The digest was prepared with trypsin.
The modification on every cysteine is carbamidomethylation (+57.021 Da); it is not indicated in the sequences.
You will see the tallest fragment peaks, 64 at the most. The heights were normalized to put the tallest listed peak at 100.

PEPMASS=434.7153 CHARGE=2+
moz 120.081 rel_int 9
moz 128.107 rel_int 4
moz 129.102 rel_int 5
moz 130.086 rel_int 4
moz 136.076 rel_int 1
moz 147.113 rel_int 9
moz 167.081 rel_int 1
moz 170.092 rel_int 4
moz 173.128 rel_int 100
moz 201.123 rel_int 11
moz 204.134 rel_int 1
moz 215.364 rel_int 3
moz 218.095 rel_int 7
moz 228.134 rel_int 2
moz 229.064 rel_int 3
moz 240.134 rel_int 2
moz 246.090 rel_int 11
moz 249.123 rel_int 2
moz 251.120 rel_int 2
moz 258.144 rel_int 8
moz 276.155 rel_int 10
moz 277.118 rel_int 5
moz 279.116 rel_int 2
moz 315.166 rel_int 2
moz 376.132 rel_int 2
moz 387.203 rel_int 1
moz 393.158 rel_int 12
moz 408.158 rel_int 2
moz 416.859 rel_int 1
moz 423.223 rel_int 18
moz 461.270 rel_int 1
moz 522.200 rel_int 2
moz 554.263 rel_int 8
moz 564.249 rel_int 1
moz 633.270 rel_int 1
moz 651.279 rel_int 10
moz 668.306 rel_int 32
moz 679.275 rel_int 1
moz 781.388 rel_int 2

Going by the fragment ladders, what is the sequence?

Precursor m/z 434.7153 at 2+ works out to 867.416 Da neutral mass.

y series, C-terminal residue first, counted from water plus a proton (19.018):
y1 147.113: +128.095 = K
y2 276.155: +129.042 = E
y3 423.223: +147.068 = F
y4 554.263: +131.040 = M
y5 668.306: +114.043 = N
y6 781.388: +113.082 = L/I
The whole peptide (MH+) lies 87.04 above the last y ion, matching S

Take a proton (1.007) as the start and read the b series from the N-terminus:
b2 201.123: +200.116 = a gap that fits L/I + S, or T + V (order open)
b3 315.166: +114.043 = N

The peptide assignment is SLNMFEK, for which the calculated mass is 867.416 Da. The masses do not tell L from I, so that choice is not read from the ladders.

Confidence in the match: 0.99
Fragment annotation: immonium F 120.081; y1-H2O 129.102; y1-NH3 130.086; y1 147.113; a2 173.128; b2 201.123; NM-CO internal 218.095; LN internal 228.134; NM internal 246.090; FE-CO internal 249.123; MF-CO internal 251.120; y2-H2O 258.144; y2 276.155; FE internal 277.118; MF internal 279.116; b3 315.166; NMF internal 393.158; MFE internal 408.158; y3 423.223; NMFE internal 522.200; y4 554.263; y5-NH3 651.279; y5 668.306; y6 781.388